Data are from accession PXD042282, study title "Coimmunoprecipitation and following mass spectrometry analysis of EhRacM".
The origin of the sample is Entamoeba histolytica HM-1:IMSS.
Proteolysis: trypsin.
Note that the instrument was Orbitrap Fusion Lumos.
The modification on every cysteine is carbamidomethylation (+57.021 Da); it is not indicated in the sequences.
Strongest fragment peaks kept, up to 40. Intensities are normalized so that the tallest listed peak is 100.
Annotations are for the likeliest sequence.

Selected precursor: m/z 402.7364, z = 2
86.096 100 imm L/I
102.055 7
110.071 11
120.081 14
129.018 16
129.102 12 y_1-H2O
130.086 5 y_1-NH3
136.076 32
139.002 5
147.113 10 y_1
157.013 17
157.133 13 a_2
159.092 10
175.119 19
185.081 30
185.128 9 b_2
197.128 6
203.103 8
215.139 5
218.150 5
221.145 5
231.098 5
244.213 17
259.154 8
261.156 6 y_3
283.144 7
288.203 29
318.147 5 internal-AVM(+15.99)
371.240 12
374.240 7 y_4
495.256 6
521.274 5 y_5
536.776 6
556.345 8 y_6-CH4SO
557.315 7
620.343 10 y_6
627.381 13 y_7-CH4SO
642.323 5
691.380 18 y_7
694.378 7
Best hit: IAVM(+15.99)IGGK [secure, 99%]
Formula: C35H65N9O10S | Calculated mass: 803.4575 Da | Precursor error: +0.9 ppm | Intensity explained: 42% | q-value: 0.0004 | Taxon: Entamoeba histolytica | Precursor neutral mass: 803.458 Da | Stretches of unproven order: none